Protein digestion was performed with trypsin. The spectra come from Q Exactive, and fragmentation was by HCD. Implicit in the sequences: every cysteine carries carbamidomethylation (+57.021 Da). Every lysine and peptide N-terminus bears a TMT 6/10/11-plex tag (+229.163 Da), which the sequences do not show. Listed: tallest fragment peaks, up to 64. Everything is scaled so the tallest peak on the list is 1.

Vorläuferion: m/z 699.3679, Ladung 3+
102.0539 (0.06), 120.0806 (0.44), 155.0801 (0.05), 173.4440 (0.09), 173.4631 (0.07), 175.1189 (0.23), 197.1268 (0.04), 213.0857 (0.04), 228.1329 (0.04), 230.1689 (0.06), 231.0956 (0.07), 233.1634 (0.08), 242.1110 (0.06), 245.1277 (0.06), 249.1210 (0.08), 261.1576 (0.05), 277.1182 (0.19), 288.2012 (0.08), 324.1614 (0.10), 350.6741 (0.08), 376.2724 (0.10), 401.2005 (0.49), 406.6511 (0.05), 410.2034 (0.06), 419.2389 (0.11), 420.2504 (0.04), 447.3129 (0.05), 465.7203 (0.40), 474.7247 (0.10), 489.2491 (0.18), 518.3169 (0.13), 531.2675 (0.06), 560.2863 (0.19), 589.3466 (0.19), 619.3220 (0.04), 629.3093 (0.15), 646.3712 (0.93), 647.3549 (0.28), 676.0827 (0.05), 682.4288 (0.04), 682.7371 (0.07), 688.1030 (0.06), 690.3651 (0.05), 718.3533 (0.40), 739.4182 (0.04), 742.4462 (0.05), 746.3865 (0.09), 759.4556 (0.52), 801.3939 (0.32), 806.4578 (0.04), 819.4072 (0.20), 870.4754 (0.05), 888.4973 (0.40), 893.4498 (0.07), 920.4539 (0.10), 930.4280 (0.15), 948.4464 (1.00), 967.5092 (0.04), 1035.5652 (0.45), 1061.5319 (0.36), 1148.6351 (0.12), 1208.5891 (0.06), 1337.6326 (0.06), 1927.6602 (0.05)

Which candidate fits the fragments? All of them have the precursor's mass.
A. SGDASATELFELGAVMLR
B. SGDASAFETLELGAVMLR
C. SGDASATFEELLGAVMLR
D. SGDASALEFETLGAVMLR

Result: A, SGDASATELFELGAVMLR. Matched b and y ions per candidate: 18 for A, 13 for B, 12 for C and 11 for D.

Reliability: 99%
Peak annotations:
imm(E) 102.0539
imm(F) 120.0806
y1 175.1189
internal TE-18 213.0857
internal GAV 228.1329
cleaved tag 230.1689
internal TE 231.0956
internal LF-28 233.1634
internal FE-28 249.1210
internal LF 261.1576
internal FE 277.1182
y2 288.2012
y3 419.2389
b3 489.2491
y4 518.3169
b4 560.2863
y5 589.3466
b5-18 629.3093
y6 646.3712
a6 690.3651
b6 718.3533
y7 759.4556
b7-18 801.3939
b7 819.4072
y8-18 870.4754
y8 888.4973
a8 920.4539
b8-18 930.4280
b8 948.4464
y9 1035.5652
b9 1061.5319
y10 1148.6351
b10 1208.5891
b11 1337.6326